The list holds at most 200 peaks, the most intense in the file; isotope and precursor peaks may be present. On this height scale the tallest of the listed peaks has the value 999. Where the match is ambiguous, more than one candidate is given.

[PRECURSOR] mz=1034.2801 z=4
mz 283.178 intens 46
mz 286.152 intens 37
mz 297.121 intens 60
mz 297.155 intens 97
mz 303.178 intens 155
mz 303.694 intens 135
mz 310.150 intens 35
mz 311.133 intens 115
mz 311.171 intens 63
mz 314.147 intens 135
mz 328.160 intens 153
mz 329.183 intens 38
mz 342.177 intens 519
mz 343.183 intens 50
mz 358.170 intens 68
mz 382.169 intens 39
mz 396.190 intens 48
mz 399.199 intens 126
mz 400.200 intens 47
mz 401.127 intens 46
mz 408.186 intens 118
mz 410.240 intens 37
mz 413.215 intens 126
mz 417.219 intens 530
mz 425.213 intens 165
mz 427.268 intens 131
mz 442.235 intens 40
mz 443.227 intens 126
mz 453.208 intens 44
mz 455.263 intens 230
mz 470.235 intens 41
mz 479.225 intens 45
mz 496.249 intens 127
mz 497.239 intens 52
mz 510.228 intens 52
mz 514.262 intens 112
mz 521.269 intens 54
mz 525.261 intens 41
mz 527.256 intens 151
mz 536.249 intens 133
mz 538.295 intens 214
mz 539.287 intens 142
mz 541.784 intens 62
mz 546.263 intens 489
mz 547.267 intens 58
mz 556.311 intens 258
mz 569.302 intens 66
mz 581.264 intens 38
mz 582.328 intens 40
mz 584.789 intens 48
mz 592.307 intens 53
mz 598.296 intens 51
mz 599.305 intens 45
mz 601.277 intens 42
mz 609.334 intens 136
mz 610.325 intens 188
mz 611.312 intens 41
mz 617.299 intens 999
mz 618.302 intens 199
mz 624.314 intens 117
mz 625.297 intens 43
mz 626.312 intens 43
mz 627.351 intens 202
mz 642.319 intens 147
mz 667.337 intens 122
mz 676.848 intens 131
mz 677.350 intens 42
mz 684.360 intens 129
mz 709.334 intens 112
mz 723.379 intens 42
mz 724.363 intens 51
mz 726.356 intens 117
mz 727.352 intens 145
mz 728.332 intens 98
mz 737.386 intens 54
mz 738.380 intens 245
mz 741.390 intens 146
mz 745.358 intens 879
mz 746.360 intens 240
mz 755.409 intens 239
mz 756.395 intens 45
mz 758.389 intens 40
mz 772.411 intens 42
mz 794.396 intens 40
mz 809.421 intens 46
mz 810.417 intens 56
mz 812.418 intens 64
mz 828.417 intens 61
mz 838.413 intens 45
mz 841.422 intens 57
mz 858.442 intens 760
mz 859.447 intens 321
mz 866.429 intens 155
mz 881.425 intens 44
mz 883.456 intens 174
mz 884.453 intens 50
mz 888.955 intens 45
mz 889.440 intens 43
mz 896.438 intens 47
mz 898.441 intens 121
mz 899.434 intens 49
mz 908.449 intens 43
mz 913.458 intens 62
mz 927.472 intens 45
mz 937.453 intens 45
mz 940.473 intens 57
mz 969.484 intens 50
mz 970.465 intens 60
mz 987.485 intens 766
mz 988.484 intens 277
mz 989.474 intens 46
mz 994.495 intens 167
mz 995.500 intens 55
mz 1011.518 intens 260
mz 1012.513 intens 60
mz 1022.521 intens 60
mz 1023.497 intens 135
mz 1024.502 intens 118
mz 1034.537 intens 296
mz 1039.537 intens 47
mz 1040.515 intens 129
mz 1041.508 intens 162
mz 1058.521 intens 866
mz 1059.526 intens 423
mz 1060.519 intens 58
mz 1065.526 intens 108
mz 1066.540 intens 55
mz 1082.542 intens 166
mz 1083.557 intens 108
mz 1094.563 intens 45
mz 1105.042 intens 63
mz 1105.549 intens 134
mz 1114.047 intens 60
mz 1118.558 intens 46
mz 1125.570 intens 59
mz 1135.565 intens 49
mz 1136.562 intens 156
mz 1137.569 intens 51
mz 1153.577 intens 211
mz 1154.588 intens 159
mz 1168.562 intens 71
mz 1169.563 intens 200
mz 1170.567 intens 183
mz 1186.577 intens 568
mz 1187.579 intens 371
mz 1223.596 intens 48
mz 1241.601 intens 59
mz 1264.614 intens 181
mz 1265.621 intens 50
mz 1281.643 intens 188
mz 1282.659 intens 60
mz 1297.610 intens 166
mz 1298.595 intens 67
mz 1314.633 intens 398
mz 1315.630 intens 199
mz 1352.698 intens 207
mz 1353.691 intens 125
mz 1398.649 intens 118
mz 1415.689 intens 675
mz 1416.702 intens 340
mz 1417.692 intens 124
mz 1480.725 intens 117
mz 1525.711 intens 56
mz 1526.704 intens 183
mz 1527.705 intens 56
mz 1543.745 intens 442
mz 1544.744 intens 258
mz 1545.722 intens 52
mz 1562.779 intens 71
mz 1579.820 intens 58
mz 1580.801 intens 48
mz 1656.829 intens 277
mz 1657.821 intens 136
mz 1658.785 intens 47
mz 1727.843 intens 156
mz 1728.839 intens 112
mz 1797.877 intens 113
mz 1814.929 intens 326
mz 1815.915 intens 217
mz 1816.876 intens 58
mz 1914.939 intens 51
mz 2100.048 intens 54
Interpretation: INNLTAQQQAAQAQVNTIQGQVSALQTQQAELQAENQR, 0.99
Modified residues: none
Theoretical neutral mass: 4133.0850 Da
Precursor mass error: +1.5 ppm
Matched intensity: 74%
Bond coverage: 28 of 37
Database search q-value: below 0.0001
Measured neutral mass: 4133.091 Da
Peaks accounted for: y2 = 303.178, y3 = 417.219, y4 = 546.263, y5 = 617.299, y6 = 745.358, y7 = 858.442, y8 = 987.485, y9 = 1058.521, y10 = 1186.577, y11 = 1314.633, y12 = 1415.689, y13 = 1543.745, y14 = 1656.829, y15 = 1727.843, y20++ = 1114.047, b3 = 342.177, b4 = 455.263, b5 = 556.311, b6 = 627.351, b7 = 755.409, b8 = 883.456, b9 = 1011.518, b10 = 1082.542, b11 = 1153.577, b12 = 1281.643, b13 = 1352.698, b14 = 1480.725, b15 = 1579.820, y2-NH3 = 286.152, y6-H2O = 727.352, y6-NH3 = 728.332, y7-NH3 = 841.422, y8-H2O = 969.484, y8-NH3 = 970.465, y9-H2O = 1040.515, y9-NH3 = 1041.508, y10-H2O = 1168.562, y10-NH3 = 1169.563, y10-H2O++ = 584.789, y11-NH3 = 1297.610, y12-NH3 = 1398.649, y13-H2O = 1525.711, y13-NH3 = 1526.704, y16-NH3 = 1797.877, y20-H2O++ = 1105.042, y20-NH3++ = 1105.549, b5-H2O = 538.295, b5-NH3 = 539.287, b6-H2O = 609.334, b6-NH3 = 610.325, b7-H2O = 737.386, b7-NH3 = 738.380, b8-NH3 = 866.429, b9-NH3 = 994.495, b10-NH3 = 1065.526, b11-H2O = 1135.565, b11-NH3 = 1136.562, b12-NH3 = 1264.614, b15-NH3 = 1562.779, a4 = 427.268, internal NLT-H2O = 311.171, internal QGQ = 314.147, internal AQQ = 328.160, internal NLT = 329.183, internal QTQ = 358.170, internal QQAA = 399.199, internal AQVN = 413.215, internal NNLT = 443.227, b3 M+1 = 343.183, internal QQAA M+1 = 400.200, y4 M+1 = 547.267, y5 M+1 = 618.302, y6 M+1 = 746.360, y7 M+1 = 859.447, b8 M+1 = 884.453, y8 M+1 = 988.484, b9-NH3 M+1 = 995.500, b9 M+1 = 1012.513, y9 M+1 = 1059.526, b11-NH3 M+1 = 1137.569, b11 M+1 = 1154.588, y10-NH3 M+1 = 1170.567, y10 M+1 = 1187.579, b12-NH3 M+1 = 1265.621, y11 M+1 = 1315.630, b13 M+1 = 1353.691, y12 M+1 = 1416.702, y13-NH3 M+1 = 1527.705, y13 M+1 = 1544.744, y14 M+1 = 1657.821, y15 M+1 = 1728.839

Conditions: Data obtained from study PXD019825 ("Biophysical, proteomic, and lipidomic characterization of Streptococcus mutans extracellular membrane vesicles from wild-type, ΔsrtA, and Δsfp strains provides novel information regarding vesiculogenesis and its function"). Sample organism: Streptococcus mutans serotype C. Sample details: material: cytoplasmic membrane; medium: Terleckyj defined medium; genotype: srtA deletion. Enzyme used for proteolysis: trypsin. Run on Q Exactive HF.